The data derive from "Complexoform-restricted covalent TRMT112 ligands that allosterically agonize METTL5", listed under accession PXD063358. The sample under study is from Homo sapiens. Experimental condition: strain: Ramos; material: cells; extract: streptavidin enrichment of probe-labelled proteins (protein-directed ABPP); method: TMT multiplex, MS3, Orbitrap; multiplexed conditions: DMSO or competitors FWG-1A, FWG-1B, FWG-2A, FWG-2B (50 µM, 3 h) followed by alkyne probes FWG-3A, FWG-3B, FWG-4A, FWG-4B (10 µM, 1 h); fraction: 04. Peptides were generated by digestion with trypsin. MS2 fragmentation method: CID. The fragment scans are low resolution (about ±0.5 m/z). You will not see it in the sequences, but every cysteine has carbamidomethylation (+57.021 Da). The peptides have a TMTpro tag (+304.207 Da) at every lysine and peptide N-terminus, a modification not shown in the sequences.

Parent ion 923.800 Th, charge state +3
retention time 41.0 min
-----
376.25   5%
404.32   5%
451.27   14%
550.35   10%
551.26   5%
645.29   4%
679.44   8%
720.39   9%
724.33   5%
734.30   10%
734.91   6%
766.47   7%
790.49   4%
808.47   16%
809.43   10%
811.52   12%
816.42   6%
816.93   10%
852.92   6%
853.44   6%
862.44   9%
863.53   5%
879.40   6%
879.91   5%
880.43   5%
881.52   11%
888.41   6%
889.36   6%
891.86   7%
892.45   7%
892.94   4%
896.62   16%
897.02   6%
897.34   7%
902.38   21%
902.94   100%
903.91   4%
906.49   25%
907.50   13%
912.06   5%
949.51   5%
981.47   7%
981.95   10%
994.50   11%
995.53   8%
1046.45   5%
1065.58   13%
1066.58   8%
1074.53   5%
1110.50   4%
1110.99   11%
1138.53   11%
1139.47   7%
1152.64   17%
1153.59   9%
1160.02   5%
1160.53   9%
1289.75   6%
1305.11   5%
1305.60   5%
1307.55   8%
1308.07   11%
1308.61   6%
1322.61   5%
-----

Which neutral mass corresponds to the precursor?
2768.378 Da [(m/z − 1.00728) × 3].

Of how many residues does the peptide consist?
Its length is 21 residues.

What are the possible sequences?
VM(+15.99)SSSNPDLAGTHSAADEEVK
Certainty: 99%
Other candidates: none found

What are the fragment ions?
376.25 = a1+, 404.32 = b1+, 451.27 = y1+, 550.35 = y2+, 645.29 = y9++, 679.44 = y3+, 724.33 = y11++, 790.49 = y4-H2O+, 808.47 = y4+, 816.93 = y13++, 852.92 = b14++, 888.41 = b15++, 906.49 = y5-NH3+, 907.50 = y5-NH3+ isotope, 981.95 = b17++, 994.50 = y6+, 1065.58 = y7+, 1110.99 = b19++, 1138.53 = b8+, 1139.47 = b8+ isotope, 1152.64 = y8+, 1153.59 = y8+ isotope, 1160.53 = b20++, 1289.75 = y9+, 1305.60 = b10-NH3+, 1322.61 = b10+

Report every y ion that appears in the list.
y1, y2, y3, y4, y6, y7, y8, y9, y11 and y13.